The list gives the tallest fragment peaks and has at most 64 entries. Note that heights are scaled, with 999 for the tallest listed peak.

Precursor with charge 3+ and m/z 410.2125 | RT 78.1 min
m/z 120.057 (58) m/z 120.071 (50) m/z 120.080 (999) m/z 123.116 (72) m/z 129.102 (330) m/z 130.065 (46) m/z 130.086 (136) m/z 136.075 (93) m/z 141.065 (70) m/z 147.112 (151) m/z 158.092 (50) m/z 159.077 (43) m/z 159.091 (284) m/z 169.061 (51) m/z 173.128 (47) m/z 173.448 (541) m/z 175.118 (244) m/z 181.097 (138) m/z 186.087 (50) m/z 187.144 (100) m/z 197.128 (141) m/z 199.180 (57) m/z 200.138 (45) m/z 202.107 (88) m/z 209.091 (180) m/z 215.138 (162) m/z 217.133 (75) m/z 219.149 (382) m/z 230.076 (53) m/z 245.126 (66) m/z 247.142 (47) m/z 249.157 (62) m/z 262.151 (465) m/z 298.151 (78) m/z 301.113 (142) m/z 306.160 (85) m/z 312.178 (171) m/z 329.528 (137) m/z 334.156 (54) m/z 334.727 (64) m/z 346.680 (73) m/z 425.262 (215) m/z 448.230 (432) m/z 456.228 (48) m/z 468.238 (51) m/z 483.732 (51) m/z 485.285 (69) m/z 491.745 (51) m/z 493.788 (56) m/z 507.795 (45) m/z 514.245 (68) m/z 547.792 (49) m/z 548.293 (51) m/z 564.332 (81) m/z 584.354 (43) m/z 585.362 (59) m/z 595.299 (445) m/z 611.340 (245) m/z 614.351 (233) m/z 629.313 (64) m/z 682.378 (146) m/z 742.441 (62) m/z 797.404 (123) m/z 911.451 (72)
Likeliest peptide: FVANDAWLHR
ID confidence: 0.99
Also possible: none in contention
Elemental formula: C57H81N17O14
Matched intensity: 36%
Protein match: Phosphoribosylformylglycinamidine synthase (ABID13_000083, A0AA41K4U2)
Position in protein: 1170-1179
Species: Enterocloster citroniae
Observed mass: 1227.616 Da
Annotation: {"120.080": "immonium F", "219.149": "a2", "159.091": "immonium W", "611.340": "y4", "175.118": "y1", "425.262": "y3", "312.178": "y2", "682.378": "y5", "301.113": "internal AND", "797.404": "y6", "911.451": "y7", "491.745": "y8^2", "158.092": "y1-NH3", "456.228": "y7^2", "247.142": "b2"}

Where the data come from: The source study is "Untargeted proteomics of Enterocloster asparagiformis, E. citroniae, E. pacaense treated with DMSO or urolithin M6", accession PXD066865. Experimental condition: material: cell lysate; treatment: vehicle (DMSO); time: 4 h. Protein digestion was performed with trypsin. Spectrometer: Orbitrap Fusion.